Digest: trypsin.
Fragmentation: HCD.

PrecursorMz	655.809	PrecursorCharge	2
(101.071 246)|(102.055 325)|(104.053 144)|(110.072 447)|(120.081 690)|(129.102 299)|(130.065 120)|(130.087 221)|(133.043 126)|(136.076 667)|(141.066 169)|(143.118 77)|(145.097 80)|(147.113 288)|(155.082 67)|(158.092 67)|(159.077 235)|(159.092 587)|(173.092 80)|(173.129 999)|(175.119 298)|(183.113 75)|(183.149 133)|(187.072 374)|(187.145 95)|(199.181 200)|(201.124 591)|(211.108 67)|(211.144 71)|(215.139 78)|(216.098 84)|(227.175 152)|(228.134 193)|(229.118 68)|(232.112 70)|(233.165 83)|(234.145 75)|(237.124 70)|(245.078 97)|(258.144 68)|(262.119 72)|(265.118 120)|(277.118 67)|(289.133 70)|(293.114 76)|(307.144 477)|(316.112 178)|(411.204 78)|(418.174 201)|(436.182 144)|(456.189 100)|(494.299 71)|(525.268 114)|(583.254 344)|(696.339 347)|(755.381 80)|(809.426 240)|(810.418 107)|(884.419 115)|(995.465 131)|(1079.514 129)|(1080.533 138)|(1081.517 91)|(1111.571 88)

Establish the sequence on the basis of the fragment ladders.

A neutral mass of 1309.603 Da follows from the precursor at m/z 655.809 with charge 2+.

y series, C-terminal end first, starting from the mass of water plus a proton (19.018):
y1 147.113: +128.095 = K
y2 307.144: +160.031 = C(+57.02)
y3 436.182: +129.038 = E
y4 583.254: +147.072 = F
y5 696.339: +113.085 = L/I
y6 809.426: +113.087 = L/I
Between the last y ion and the whole peptide (MH+): 501.18 = an unassigned stretch

b-ion series, N-terminus onward, starting at 1.007 (a proton):
b(n) 187.072: +186.065 = a gap that may be W, or A + D, or E + G (this step gives no order)
b(n) 316.112: +129.040 = E

Between the cleavages of b 316.112 and y 809.426, by the precursor mass: 186.08 = W

Reading, N- to C-terminus: (186.065 Da)EWLLFEC(cam)K (unresolved stretches are given as masses). Any L could be I.

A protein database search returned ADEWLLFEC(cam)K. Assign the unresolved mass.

AD weighs 186.064, for the gap of 186.065.
Whole peptide: calculated 1309.601 Da, measured 1309.603.

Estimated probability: 99%
Marked peaks:
- imm(F), 120.08
- imm(W), 159.09
- y2, 307.14
- b2, 187.07
- y5, 696.34
- y4, 583.25
- imm(E), 102.06
- y1-H2O, 129.10
- y1, 147.11
- y6, 809.43
- a2, 159.08
- y1-NH3, 130.09
- y3-H2O, 418.17
- b3, 316.11
- y3, 436.18
- imm(C(cam)), 133.04
- y2-H2O, 289.13